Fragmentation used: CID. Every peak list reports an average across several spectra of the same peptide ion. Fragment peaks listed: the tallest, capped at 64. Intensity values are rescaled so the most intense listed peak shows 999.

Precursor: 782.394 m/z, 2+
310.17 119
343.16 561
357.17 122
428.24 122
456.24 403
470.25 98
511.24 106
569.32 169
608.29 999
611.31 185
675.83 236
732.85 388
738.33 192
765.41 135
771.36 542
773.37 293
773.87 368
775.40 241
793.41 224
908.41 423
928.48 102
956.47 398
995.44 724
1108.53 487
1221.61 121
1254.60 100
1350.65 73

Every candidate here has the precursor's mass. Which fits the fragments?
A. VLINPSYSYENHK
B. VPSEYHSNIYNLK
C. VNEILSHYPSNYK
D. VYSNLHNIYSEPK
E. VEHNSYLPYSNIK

Which one? C, VNEILSHYPSNYK.

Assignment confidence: firm
Marked peaks:
- 310.17: y2
- 343.16: b3
- 357.17: internal-NEI
- 428.24: a4
- 456.24: b4
- 470.25: internal-NEIL
- 511.24: y4
- 569.32: b5
- 608.29: y5
- 611.31: y10++
- 675.83: y11++
- 732.85: y12++
- 765.41: a7
- 771.36: y6
- 773.37: precursor-H2O++
- 773.87: precursor-NH3++
- 775.40: b7-H2O
- 793.41: b7
- 908.41: y7
- 928.48: a8
- 956.47: b8
- 995.44: y8
- 1108.53: y9
- 1221.61: y10
- 1254.60: b11
- 1350.65: y11